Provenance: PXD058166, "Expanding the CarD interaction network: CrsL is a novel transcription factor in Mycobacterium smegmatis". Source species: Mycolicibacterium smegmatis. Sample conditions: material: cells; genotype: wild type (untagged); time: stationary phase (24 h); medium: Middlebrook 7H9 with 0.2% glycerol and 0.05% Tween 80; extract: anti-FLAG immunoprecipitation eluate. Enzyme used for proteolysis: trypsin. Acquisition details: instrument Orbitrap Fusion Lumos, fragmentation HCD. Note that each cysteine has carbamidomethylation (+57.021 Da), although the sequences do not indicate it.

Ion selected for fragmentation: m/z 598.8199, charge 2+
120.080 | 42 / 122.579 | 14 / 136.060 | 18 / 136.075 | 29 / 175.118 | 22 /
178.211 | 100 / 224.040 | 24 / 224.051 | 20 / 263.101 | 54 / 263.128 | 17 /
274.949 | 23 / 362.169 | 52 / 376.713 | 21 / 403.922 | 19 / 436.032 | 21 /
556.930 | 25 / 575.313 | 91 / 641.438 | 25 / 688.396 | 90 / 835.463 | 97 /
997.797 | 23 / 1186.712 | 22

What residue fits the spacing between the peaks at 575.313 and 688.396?
A difference of 113.083 is observed; it matches leucine or isoleucine (L/I), residue mass 113.084.

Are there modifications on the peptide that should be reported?
None.

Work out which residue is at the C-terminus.
Arginine, written R.

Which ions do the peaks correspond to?
y7	835.463
y5	575.313
y6	688.396
b2	263.101
b3	362.169
immonium F	120.080
y1	175.118

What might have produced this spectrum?
FDVFLTEVAR (99%)

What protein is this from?
Fatty-acid O-methyltransferase (mtf2, Q9RMN9), residues 165 to 174.

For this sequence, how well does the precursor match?
A theoretical m/z of 598.8191 puts the error at +1.3 ppm.